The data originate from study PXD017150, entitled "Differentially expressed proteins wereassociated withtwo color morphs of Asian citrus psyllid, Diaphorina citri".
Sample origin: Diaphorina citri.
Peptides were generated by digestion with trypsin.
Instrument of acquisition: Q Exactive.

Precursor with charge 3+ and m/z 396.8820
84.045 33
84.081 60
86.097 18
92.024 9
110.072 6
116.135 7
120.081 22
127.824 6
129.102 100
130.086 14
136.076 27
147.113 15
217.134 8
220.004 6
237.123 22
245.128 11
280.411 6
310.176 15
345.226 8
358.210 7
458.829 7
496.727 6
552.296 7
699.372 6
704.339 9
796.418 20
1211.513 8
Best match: TYKPFLEYK
How sure: 0.99
Other contenders: nothing close
Modified residues: none
Formula: C59H85N11O15
Mass error: +1.3 ppm
Cleavages seen: 4 of 8
Source protein: LOW QUALITY PROTEIN: apolipophorins-like (LOC103505251, A0A3Q0IJI9)
Residues: 693-701
Protein's organism: Diaphorina citri
Neutral mass: 1187.624 Da
Peaks accounted for: [(84.045, "imm E-H2O"), (84.081, "imm K-NH3"), (86.097, "imm L/I"), (120.081, "imm F"), (129.102, "y1-H2O"), (130.086, "y1-NH3"), (136.076, "imm Y"), (147.113, "y1"), (237.123, "a2"), (310.176, "y2"), (358.210, "int. PFL"), (699.372, "y5"), (796.418, "y6")]